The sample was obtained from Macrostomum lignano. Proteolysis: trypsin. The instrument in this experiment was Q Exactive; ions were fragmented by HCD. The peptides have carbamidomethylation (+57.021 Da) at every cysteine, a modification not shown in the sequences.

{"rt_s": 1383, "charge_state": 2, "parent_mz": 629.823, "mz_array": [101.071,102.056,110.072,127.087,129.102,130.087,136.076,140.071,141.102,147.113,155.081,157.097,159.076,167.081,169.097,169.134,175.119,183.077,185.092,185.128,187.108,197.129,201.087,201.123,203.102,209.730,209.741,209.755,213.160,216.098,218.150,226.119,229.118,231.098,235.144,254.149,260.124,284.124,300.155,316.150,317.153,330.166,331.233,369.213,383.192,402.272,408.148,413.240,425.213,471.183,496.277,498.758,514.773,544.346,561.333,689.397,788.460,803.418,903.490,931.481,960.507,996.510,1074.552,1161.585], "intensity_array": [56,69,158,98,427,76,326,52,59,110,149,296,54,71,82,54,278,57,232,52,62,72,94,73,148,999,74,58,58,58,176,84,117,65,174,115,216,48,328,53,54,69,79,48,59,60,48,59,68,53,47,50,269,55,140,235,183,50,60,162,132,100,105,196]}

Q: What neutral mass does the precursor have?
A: 1257.631 Da. Working: subtract the proton mass 1.00728 from the m/z, then multiply by 2.

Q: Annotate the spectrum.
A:
| m/z | ion |
|---|---|
| 101.071 | Q immonium |
| 157.097 | a2 |
| 167.081 | b2-H2O |
| 175.119 | y1 |
| 185.092 | b2 |
| 471.183 | b5 |
| 561.333 | y5 |
| 689.397 | y6 |
| 788.460 | y7 |
| 903.490 | y8 |
| 960.507 | y9 |
| 1074.552 | y10 |
| 1161.585 | y11 |

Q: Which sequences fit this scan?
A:
- PSNGDVQSSVIR, probability 0.99